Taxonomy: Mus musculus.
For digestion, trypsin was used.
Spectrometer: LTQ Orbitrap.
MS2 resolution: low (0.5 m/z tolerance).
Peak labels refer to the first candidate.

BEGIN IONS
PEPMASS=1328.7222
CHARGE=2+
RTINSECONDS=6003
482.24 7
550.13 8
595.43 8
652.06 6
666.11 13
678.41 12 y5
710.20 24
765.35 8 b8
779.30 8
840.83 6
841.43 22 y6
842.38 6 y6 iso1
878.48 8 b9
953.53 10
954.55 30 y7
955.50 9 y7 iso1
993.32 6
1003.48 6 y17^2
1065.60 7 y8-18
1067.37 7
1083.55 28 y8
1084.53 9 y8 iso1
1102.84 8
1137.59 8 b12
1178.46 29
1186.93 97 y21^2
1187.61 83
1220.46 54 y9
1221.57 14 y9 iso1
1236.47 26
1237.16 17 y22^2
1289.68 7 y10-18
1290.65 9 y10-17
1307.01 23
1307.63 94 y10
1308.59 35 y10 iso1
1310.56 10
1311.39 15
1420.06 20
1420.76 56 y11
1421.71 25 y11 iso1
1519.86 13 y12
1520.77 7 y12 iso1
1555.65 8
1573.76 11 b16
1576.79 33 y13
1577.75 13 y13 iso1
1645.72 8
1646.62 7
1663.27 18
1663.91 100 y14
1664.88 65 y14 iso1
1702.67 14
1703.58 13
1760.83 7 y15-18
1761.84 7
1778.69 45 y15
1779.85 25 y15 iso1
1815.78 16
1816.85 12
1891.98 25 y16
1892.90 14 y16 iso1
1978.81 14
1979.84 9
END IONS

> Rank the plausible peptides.
1. ALVPAAELLDSGVISHELYQQLQR(+6.02): very high

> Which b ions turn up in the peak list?
b8, b9, b12 and b16.